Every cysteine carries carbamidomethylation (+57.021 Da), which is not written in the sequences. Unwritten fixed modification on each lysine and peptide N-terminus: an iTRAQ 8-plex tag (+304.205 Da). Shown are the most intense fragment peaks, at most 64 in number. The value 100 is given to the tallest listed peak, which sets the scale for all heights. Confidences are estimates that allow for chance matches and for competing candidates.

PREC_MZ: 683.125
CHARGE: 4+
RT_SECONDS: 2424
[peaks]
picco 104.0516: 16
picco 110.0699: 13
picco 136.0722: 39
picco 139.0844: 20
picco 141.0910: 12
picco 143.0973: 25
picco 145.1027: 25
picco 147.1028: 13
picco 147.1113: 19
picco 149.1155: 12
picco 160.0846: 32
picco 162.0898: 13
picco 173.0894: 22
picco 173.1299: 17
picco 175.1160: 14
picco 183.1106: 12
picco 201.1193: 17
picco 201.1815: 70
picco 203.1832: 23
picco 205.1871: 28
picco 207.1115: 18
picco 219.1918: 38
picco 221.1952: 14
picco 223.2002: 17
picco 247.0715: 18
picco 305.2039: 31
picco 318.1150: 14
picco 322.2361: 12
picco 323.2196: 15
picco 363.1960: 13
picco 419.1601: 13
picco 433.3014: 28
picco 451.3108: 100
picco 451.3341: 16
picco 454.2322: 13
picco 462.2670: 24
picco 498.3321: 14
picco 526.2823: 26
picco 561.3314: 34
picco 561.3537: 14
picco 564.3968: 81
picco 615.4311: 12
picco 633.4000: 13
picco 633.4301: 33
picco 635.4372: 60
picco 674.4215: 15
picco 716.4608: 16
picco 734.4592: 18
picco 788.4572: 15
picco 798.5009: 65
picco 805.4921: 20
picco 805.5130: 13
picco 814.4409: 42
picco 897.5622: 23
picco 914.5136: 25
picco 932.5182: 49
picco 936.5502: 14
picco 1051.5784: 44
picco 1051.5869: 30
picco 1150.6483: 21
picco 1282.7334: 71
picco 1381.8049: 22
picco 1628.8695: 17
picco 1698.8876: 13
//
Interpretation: KTESIDVMDAVGSNIVVSTR (0.99)
Mods: only the fixed ones
Molecular formula: C102[13C]14H201N31[15N]2O39S
Monoisotopic mass: 2728.4891 Da
Intensity explained: 21%
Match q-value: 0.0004
Measured neutral mass: 2728.471 Da
Order taken from the database: K1-D6, M8-D9, G12-S13, S18-T19
Peak annotations:
104.0516 → immonium M
175.1160 → y1
363.1960 → y3
462.2670 → y4
561.3314 → y5
674.4215 → y6
788.4572 → y7
814.4409 → b9++
914.5136 → y9-H2O
932.5182 → y9
1282.7334 → b6
1381.8049 → b7
1698.8876 → b10

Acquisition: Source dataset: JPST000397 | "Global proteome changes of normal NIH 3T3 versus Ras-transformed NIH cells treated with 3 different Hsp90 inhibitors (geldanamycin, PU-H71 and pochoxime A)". Sample organism: Mus musculus. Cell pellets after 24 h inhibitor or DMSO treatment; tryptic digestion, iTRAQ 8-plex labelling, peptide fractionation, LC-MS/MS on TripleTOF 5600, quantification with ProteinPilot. Sample conditions: material: cultured fibroblast cells; time: 24 h treatment; medium: DMEM with 10% fetal bovine serum; mixed in run: normal NIH-3T3 and Ras-transformed NIH-3T3 cells treated with vehicle (DMSO), geldanamycin, PU-H71 or pochoxime A. Protease used: trypsin. Instrument of acquisition: TripleTOF 5600.